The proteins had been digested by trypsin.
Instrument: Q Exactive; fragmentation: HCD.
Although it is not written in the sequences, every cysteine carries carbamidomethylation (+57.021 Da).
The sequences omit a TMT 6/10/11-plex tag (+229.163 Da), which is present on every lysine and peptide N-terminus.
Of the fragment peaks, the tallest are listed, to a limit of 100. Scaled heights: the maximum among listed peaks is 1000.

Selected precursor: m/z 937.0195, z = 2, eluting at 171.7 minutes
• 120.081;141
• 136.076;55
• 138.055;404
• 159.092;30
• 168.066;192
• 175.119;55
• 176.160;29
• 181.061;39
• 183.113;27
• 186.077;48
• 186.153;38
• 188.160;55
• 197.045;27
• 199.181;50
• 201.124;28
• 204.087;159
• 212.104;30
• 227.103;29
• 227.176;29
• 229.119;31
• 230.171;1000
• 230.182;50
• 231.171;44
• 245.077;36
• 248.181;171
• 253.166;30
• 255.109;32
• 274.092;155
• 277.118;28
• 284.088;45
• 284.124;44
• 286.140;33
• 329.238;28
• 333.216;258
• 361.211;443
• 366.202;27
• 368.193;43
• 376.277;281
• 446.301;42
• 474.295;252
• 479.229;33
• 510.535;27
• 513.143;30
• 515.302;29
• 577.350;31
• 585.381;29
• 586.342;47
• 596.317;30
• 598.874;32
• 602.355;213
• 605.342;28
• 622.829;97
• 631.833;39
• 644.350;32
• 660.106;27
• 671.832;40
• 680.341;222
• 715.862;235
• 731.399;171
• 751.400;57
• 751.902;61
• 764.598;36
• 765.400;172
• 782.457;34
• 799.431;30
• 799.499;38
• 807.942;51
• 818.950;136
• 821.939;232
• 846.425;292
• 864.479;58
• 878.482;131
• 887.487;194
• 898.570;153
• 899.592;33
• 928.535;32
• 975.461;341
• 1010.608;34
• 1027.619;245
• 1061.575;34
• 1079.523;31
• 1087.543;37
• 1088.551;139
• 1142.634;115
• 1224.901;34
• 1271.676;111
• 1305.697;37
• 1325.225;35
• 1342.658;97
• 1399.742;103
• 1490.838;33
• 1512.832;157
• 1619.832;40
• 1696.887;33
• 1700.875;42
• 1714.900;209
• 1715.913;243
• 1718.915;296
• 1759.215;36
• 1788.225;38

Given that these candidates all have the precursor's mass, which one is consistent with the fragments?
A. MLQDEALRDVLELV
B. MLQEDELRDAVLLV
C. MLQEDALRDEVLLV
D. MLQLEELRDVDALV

B. b and y ions matched in the spectrum: 11 for A, 20 for B, 15 for C and 9 for D.

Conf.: confident
Matched peaks:
199.181 → internal LL-CO
227.176 → internal LL
230.171 → whole tag
231.171 → y2
245.077 → internal ED
286.140 → internal DAV
333.216 → a1
361.211 → b1
446.301 → a2
474.295 → b2
602.355 → b3
622.829 → b8++
671.832 → b9-NH3++
680.341 → b9++
715.862 → b10++
731.399 → b4
765.400 → b11++
821.939 → b12++
846.425 → b5
878.482 → b13++
898.570 → y8
975.461 → b6
1027.619 → y9
1088.551 → b7
1142.634 → y10
1271.676 → y11
1342.658 → b9-NH3
1399.742 → y12
1512.832 → y13